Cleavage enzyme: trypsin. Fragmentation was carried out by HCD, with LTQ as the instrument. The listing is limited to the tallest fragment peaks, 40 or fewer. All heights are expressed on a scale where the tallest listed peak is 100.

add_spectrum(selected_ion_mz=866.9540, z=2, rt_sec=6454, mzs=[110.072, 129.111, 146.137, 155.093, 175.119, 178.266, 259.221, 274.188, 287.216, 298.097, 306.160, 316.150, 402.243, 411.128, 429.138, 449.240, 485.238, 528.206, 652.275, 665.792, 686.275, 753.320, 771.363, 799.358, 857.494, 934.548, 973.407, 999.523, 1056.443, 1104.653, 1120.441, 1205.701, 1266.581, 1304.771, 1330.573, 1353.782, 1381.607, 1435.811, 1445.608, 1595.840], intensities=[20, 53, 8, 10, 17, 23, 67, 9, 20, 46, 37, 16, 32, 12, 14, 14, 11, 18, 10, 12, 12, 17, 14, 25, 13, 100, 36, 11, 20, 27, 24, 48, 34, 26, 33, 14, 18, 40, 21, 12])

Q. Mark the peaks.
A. 175.119 is y1, 274.188 is y2, 934.548 is y8, 1104.653 is y10, 1205.701 is y11, 1304.771 is y12, 1435.811 is y13, 1595.840 is y14, 298.097 is b2, 429.138 is b3, 528.206 is b4, 686.275 is b6, 799.358 is b7, 411.128 is b3-H2O, 771.363 is a7, 110.072 is H immonium

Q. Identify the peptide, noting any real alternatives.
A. HC(+57.02)MVTGIPHALLEVR
Match probability: 0.99

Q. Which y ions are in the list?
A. y1, y2, y8, y10, y11, y12, y13 and y14.